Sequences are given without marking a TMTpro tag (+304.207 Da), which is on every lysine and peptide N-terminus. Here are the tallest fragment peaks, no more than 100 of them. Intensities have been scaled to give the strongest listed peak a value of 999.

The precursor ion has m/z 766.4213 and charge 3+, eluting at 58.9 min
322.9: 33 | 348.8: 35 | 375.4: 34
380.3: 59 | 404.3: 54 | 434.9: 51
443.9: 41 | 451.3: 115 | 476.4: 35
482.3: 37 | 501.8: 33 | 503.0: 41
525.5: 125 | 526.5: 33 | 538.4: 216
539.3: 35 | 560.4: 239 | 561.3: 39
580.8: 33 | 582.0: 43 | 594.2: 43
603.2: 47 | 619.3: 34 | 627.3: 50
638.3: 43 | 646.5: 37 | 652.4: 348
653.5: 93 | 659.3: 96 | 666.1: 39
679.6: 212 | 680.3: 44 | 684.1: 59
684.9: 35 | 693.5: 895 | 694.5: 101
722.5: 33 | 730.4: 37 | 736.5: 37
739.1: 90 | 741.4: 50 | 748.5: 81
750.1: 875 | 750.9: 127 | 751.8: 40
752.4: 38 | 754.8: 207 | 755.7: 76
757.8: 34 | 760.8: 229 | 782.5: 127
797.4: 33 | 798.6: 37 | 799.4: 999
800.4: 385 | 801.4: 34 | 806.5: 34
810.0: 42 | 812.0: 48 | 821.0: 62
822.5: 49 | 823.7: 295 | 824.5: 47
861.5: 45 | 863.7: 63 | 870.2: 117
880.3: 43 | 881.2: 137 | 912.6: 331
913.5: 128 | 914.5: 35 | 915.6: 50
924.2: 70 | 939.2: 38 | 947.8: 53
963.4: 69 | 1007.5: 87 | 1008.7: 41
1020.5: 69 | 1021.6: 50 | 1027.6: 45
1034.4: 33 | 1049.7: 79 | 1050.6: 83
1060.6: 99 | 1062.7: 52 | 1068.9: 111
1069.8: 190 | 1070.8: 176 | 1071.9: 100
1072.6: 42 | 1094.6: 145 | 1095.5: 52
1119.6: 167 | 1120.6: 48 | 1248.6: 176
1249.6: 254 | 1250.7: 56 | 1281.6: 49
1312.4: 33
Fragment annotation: 404.3 (b1), 451.3 (y1), 525.5 (y6^2+), 538.4 (y2), 539.3 (y2 M+1), 560.4 (b8^2+ or y12^3+), 652.4 (y3), 653.5 (y3 M+1), 693.5 (b10^2+), 730.4 (b4-H2O), 748.5 (b4), 750.1 (b11^2+), 760.8 (parent-H2O^3+), 782.5 (y4-NH3), 799.4 (y4), 800.4 (y4 M+1), 823.7 (b12^2+), 912.6 (y5), 913.5 (y5 M+1), 1020.5 (b7), 1021.6 (b7 M+1), 1049.7 (y6), 1119.6 (b8), 1120.6 (b8 M+1), 1248.6 (b9)
Candidate: VTNENTGVEHIFNSK (99%)
Formula: C88[13C]14H163N23[15N]4O32
Error: +4.9 ppm
Intensity explained: 56%
Backbone bonds with an ion: 10 of 14
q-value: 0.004
Taxon: Drosophila melanogaster
Stretches of unproven order: T2-E4, N5-G7

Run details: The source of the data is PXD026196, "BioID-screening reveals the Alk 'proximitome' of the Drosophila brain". The sample was sourced from Drosophila melanogaster. Recorded for this sample: material: larval brain; extract: streptavidin pull-down of biotinylated proteins. Proteins were digested with trypsin. Acquisition: CID on Orbitrap Fusion Lumos. Low-resolution MS/MS; allow 0.5 m/z on fragment masses.